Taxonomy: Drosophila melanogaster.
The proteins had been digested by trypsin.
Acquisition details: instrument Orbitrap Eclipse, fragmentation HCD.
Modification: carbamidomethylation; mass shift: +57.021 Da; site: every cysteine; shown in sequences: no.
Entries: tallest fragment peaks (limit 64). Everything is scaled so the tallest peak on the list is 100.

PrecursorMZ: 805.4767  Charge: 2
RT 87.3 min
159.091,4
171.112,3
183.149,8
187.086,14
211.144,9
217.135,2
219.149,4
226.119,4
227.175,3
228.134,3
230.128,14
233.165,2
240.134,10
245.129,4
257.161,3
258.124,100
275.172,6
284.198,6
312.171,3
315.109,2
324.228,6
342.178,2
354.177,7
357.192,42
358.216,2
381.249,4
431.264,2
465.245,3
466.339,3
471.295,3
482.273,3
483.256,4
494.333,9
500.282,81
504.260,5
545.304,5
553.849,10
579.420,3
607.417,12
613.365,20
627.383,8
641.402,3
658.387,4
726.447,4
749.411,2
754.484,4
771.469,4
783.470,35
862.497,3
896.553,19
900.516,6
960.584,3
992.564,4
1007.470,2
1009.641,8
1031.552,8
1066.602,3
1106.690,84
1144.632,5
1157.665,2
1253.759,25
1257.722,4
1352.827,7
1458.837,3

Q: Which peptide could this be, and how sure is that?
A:
1. AWVFPLLGILPQQK (confidence 99%)

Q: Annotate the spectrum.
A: immonium W (159.091), internal LG (171.112), internal PL-CO (183.149), internal PL (211.144), internal PQ (226.119), internal LL (227.175), a2 (230.128), internal FP (245.129), y2-H2O (257.161), b2 (258.124), y2 (275.172), internal LLG (284.198), internal PLL (324.228), internal PQQ (354.177), b3 (357.192), internal PLLG (381.249), internal FPLL (471.295), y4-H2O (482.273), y4-NH3 (483.256), internal PLLGI (494.333), y4 (500.282), b4 (504.260), y10 2+ (553.849), internal PLLGIL (607.417), y5 (613.365), y11 2+ (627.383), y6 (726.447), y7 (783.470), y8 (896.553), y9 (1009.641), y10 (1106.690), y11 (1253.759), y12 (1352.827)

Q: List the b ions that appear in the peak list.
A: b2, b3 and b4.